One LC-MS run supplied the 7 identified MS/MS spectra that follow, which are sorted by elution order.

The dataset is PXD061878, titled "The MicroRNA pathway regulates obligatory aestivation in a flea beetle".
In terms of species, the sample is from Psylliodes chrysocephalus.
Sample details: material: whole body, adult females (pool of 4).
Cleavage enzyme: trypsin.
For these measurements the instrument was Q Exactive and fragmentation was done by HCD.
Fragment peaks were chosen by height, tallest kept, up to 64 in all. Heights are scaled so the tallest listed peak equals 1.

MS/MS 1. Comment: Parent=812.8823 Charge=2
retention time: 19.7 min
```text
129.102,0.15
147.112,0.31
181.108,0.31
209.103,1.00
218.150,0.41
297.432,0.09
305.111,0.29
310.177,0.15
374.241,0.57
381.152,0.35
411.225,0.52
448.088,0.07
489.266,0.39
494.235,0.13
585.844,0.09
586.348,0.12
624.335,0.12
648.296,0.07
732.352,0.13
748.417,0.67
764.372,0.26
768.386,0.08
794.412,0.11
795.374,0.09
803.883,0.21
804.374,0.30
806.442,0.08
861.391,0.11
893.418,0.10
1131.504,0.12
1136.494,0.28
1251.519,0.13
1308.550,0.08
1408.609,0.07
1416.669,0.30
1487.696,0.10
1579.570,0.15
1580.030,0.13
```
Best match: HAGDLGNVEAGDN(deam)GVAK - near certain
PTMs: deamidation on N13 | Matched intensity: 65% | Bonds covered: 11 of 16 | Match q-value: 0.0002
Peak annotations: 147.11 y1 +K; 218.15 y2 +A; 374.24 y4 +GV; 489.27 y5 +N(deam); 732.35 y8 +AGD; 861.39 y9 +E; 1416.67 y15; 1487.70 y16 +A; 209.10 b2 +HA; 381.15 b4 +GD; 494.24 b5 +L; 764.37 b8 +GNV; 893.42 b9 +E; 1136.49 b12 +AGD; 1251.52 b13 +N(deam); 1308.55 b14 +G; 129.10 y1-H2O; 181.11 a2; 803.88 precursor-H2O^2; 804.37 precursor-NH3^2

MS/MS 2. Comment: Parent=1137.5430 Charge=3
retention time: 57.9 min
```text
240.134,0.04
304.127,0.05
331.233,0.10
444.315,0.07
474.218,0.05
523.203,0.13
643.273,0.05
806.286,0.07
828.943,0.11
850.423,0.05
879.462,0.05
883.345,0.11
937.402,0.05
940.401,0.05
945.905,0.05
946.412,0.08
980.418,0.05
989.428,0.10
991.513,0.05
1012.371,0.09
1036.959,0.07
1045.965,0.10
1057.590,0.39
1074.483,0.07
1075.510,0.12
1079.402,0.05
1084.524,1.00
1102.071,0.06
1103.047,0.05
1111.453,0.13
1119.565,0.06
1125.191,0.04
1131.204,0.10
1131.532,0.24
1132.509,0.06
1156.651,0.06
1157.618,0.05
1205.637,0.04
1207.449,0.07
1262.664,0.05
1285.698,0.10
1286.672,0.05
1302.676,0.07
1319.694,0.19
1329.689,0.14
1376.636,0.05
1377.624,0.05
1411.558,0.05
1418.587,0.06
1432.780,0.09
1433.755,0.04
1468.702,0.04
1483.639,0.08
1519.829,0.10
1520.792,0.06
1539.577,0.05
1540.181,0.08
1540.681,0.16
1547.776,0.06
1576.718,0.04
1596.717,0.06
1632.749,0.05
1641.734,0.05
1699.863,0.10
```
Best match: KESEGC(cam)DC(cam)LQGFQLTHSLGGGTGSGMGTLLIAK as its M+1 isotope - near certain
PTMs: carbamidomethylation on C6 and carbamidomethylation on C8 | Matched intensity: 47% | Bonds covered: 16 of 32 | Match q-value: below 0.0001
Peak annotations: 331.23 y3 +IAK; 444.32 y4 +L; 1205.64 y13; 1262.66 y14 +G; 1319.69 y15 +G; 1432.78 y16 +L; 1519.83 y17 +S; 828.94 y18^2 +H; 879.46 y19^2 +T; 1102.07 y23^2; 1302.68 y26^2 +C(cam)LQ; 1468.70 y29^2 +GC(cam)D; 1576.72 y31^2 +SE; 474.22 b4; 806.29 b7 +GC(cam)D; 1079.40 b9 +C(cam)L; 1207.45 b10 +Q; 1411.56 b12 +GF; 945.91 b16^2; 989.43 b17^2 +S; 1045.97 b18^2 +L; 1074.48 b19^2 +G; 1483.64 b29^2; 1540.18 b30^2 +L; 1596.72 b31^2 +I; 991.51 y21-NH3^2; 1157.62 y24-NH3^2; 1632.75 y32-NH3^2; 240.13 b2-H2O; 937.40 b16-NH3^2; 980.42 b17-H2O^2; 1036.96 b18-H2O^2; 1418.59 b28-NH3^2; 1131.20 precursor-H2O^3; 1131.53 precursor-NH3^3; 946.41 b16^2 M+1; 1540.68 b30^2 M+1

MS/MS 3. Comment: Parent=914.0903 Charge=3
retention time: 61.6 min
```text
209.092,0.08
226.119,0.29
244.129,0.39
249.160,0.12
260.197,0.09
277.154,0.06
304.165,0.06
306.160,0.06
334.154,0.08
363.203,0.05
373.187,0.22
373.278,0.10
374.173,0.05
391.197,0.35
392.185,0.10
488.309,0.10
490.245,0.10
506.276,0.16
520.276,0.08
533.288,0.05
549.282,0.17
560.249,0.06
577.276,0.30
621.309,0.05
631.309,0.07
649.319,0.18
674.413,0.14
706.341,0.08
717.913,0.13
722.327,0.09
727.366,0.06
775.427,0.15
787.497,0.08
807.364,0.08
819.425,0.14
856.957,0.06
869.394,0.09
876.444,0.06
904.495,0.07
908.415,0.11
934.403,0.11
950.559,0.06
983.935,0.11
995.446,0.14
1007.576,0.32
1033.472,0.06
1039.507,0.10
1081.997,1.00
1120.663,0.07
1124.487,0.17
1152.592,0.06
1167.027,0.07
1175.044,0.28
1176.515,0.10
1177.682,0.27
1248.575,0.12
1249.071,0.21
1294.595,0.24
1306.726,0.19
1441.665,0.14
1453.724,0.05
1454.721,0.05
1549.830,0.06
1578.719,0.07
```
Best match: DKFWPVVC(cam)EHFGIESTGEDISMR as its M+1 isotope - near certain
PTMs: carbamidomethylation on C8 | Matched intensity: 58% | Bonds covered: 16 of 22 | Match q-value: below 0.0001
Peak annotations: 306.16 y2 +MR; 506.28 y4 +IS; 621.31 y5 +D; 807.36 y7 +GE; 908.42 y8 +T; 995.45 y9 +S; 1124.49 y10 +E; 1294.60 y12 +GI; 1441.67 y13 +F; 1578.72 y14 +H; 934.40 y16^2 +C(cam)E; 983.94 y17^2 +V; 1033.47 y18^2 +V; 1082.00 y19^2 +P; 1175.04 y20^2 +W; 1248.58 y21^2 +F; 244.13 b2 +DK; 391.20 b3 +F; 577.28 b4 +W; 226.12 b2-H2O; 373.19 b3-H2O; 374.17 b3-NH3; 560.25 b4-NH3; 363.20 a3; 549.28 a4; 334.15 internal FW; 722.33 internal PVVC(cam)EH; 1249.07 y21^2 M+1

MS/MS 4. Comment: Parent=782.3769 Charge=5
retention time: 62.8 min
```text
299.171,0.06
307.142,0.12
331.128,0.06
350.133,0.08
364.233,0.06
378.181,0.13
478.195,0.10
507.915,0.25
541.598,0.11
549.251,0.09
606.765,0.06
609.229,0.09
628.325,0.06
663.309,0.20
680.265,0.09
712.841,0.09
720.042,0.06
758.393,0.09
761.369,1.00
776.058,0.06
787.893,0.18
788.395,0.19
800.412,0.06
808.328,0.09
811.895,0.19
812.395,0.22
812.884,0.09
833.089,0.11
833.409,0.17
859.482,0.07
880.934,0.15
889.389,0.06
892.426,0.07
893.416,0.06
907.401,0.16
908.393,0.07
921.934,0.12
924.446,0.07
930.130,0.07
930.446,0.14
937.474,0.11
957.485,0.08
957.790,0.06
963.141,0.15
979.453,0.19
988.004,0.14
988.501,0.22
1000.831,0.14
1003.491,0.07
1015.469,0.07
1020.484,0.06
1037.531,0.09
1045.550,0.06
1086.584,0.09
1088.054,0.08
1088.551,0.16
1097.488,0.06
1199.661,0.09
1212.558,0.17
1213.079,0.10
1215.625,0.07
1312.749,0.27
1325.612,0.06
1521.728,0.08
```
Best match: GASDFMAQVIVLNHPGQIAN(deam)GYTPVLDC(cam)HTAHIAC(cam)K as its M+1 isotope - very likely
PTMs: deamidation on N20, carbamidomethylation on C28 and carbamidomethylation on C35 | Matched intensity: 61% | Bonds covered: 24 of 35
Peak annotations: 307.14 y2 +C(cam)K; 378.18 y3 +A; 628.33 y5 +HI; 800.41 y7 +TA; 937.47 y8 +H; 1097.49 y9 +C(cam); 549.25 y9^2; 606.77 y10^2 +D; 1325.61 y11 +L; 663.31 y11^2; 712.84 y12^2 +V; 1521.73 y13 +P; 761.37 y13^2; 507.92 y13^3; 811.90 y14^2 +T; 541.60 y14^3; 893.42 y15^2 +Y; 921.93 y16^2 +G; 979.45 y17^2 +N(deam); 1212.56 y22^2; 892.43 y24^3 +NH; 930.13 y25^3 +L; 963.14 y26^3 +V; 1000.83 y27^3 +I; 331.13 b4; 478.20 b5 +F; 609.23 b6 +M; 680.27 b7 +A; 808.33 b8 +Q; 907.40 b9 +V; 1020.48 b10 +I; 889.39 b9-H2O; 1215.63 b12-NH3; 299.17 internal AQV; 350.13 internal SDF; 812.40 y14^2 M+1

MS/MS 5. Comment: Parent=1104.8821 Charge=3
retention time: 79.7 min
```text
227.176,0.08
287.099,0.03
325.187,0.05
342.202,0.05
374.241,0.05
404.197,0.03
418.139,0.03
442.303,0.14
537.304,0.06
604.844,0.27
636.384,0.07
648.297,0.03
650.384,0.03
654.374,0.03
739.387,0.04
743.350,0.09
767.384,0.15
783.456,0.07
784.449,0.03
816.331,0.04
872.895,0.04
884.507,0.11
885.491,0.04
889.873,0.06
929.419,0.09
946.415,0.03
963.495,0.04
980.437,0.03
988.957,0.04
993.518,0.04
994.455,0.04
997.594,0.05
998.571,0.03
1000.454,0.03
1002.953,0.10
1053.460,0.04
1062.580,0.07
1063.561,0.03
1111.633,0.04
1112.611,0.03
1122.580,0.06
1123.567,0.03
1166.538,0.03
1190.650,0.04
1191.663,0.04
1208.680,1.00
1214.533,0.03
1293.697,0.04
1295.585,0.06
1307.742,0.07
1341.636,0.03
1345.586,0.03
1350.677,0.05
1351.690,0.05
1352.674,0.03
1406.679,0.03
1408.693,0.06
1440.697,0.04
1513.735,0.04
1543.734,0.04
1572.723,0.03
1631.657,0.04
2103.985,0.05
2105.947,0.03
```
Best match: LLDN(deam)GADYLHLDVMDGNFVPNLTFGHPVVK as its M+1 isotope - very likely
PTMs: deamidation on N4 | Matched intensity: 59% | Bonds covered: 13 of 29
Peak annotations: 442.30 y4; 636.38 y6 +GH; 783.46 y7 +F; 884.51 y8 +T; 997.59 y9 +L; 1111.63 y10 +N; 1208.68 y11 +P; 604.84 y11^2; 1307.74 y12 +V; 654.37 y12^2; 227.18 b2 +LL; 342.20 b3 +D; 1341.64 b12; 1440.70 b13 +V; 929.42 b17^2; 1002.95 b18^2 +F; 2103.99 b19 +V; 1190.65 y11-H2O; 1191.66 y11-NH3; 994.46 b18-NH3^2; 287.10 internal DGN; 325.19 internal PNL; 418.14 internal MDGN

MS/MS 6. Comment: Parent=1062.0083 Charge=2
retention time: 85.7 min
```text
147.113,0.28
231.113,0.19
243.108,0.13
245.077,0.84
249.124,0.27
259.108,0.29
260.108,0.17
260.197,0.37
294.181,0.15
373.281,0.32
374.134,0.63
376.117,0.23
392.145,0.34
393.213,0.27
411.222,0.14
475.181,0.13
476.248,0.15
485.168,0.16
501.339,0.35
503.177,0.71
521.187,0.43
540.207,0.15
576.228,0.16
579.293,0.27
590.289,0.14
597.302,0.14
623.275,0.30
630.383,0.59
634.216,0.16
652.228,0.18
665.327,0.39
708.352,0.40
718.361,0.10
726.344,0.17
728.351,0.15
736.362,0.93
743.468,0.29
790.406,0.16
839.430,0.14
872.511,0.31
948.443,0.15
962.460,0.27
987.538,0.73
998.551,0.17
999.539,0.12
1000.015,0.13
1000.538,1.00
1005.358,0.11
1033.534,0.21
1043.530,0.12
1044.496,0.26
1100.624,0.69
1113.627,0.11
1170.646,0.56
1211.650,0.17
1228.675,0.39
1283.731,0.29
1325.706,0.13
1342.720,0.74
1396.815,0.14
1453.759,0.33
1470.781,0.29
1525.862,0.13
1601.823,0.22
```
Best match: EFDEMQNQLDEIEQLLK as its M+1 isotope - near certain
PTMs: none | Matched intensity: 56% | Bonds covered: 14 of 16 | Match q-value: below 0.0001
Peak annotations: 147.11 y1 +K; 260.20 y2 +L; 373.28 y3 +L; 501.34 y4 +Q; 630.38 y5 +E; 743.47 y6 +I; 872.51 y7 +E; 987.54 y8 +D; 1100.62 y9 +L; 1228.68 y10 +Q; 1342.72 y11 +N; 1470.78 y12 +Q; 1601.82 y13 +M; 392.15 b3 +EFD; 521.19 b4 +E; 652.23 b5 +M; 1211.65 y10-NH3; 1325.71 y11-NH3; 1453.76 y12-NH3; 259.11 b2-H2O; 374.13 b3-H2O; 503.18 b4-H2O; 634.22 b5-H2O; 1005.36 b8-NH3; 249.12 a2; 243.11 internal QN; 245.08 internal DE; 260.11 internal MQ; 376.12 internal DEM

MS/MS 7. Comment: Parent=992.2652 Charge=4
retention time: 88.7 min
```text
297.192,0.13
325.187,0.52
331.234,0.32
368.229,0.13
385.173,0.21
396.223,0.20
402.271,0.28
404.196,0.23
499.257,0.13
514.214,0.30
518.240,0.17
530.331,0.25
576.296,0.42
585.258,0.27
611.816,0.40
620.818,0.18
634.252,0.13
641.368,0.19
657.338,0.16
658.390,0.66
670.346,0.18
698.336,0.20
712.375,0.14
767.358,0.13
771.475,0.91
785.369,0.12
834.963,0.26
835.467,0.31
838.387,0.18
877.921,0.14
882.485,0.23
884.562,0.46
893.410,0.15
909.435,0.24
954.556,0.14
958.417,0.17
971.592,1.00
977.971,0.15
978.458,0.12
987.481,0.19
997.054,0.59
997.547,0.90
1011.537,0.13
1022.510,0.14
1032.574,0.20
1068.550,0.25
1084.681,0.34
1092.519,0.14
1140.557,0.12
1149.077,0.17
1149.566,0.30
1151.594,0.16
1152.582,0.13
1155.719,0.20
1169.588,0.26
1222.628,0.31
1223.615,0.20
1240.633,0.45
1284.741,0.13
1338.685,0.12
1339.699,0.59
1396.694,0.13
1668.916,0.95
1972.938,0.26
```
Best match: VIHTNFGLDATAVGDEGGFAPNIPSAEEALSLIQQAIAK as its M+1 isotope - near certain
PTMs: none | Matched intensity: 81% | Bonds covered: 22 of 38 | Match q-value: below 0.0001
Peak annotations: 331.23 y3 +IAK; 402.27 y4 +A; 530.33 y5 +Q; 658.39 y6 +Q; 771.48 y7 +I; 884.56 y8 +L; 971.59 y9 +S; 1084.68 y10 +L; 1155.72 y11 +A; 1284.74 y12 +E; 1668.92 y16; 834.96 y16^2; 997.05 y19^2 +PNI; 1032.57 y20^2 +A; 712.38 b6; 882.49 b8 +GL; 499.26 b9^2 +D; 1068.55 b10 +A; 1169.59 b11 +T; 1240.63 b12 +A; 620.82 b12^2; 1339.70 b13 +V; 670.35 b13^2; 877.92 b18^2; 1972.94 b20 +FA; 1092.52 b22^2 +PN; 1149.08 b23^2 +I; 641.37 y6-NH3; 954.56 y9-NH3; 1151.59 b11-H2O; 1152.58 b11-NH3; 576.30 b11-H2O^2; 1222.63 b12-H2O; 1223.62 b12-NH3; 611.82 b12-H2O^2; 977.97 b20-H2O^2; 978.46 b20-NH3^2; 1140.56 b23-NH3^2; 325.19 internal PNI; 385.17 internal PSAE; 396.22 internal APNI; 514.21 internal PSAEE; 835.47 y16^2 M+1; 997.55 y19^2 M+1